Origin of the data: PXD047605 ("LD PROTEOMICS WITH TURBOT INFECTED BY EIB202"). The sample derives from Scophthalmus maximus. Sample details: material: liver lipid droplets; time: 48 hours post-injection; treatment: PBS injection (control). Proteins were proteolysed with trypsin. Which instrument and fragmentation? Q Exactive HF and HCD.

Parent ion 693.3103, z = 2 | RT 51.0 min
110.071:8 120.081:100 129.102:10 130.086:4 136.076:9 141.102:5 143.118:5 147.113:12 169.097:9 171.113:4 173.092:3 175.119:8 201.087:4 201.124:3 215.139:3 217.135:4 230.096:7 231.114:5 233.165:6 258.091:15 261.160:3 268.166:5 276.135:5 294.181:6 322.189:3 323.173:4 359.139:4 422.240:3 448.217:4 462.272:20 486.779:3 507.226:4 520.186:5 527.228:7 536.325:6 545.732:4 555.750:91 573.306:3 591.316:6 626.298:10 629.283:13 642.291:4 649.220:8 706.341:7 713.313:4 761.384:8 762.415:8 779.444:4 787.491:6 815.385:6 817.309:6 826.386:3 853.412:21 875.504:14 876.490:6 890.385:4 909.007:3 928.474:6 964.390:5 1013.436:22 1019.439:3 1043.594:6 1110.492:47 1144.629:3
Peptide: GAFPC[Carbamidomethyl]FDEPAFK
Estimated confidence: very high
Mods: carbamidomethylation on C5
Mass error: -4.4 ppm
Explained intensity: 65%
Cleavages seen: 9 of 11
Observed mass: 1384.606 Da
Stretches of unproven order: G1-A2, P9-A10
Peak assignments:
* 120.081 = imm. F
* 129.102 = y1-H2O
* 130.086 = y1-NH3
* 141.102 = PA-CO internal
* 147.113 = y1
* 169.097 = PA internal
* 230.096 = PC[Carbamidomethyl]-CO internal
* 258.091 = PC[Carbamidomethyl] internal
* 276.135 = b3
* 294.181 = y2
* 462.272 = y4
* 507.226 = y8++
* 520.186 = PC[Carbamidomethyl]FD internal
* 555.750 = y9++
* 573.306 = y5-H2O
* 591.316 = y5
* 629.283 = y10++
* 706.341 = y6
* 853.412 = y7
* 1013.436 = y8
* 1110.492 = y9
Apparently also in the isolation window: LAHLTPELPAVAEFSTAETM[Oxidation]GHSADR [z=4] - y1 175.119, b3 322.189, y4 448.217, y6 642.291, b7 762.415, b8 875.504, y8 890.385, b10 1043.594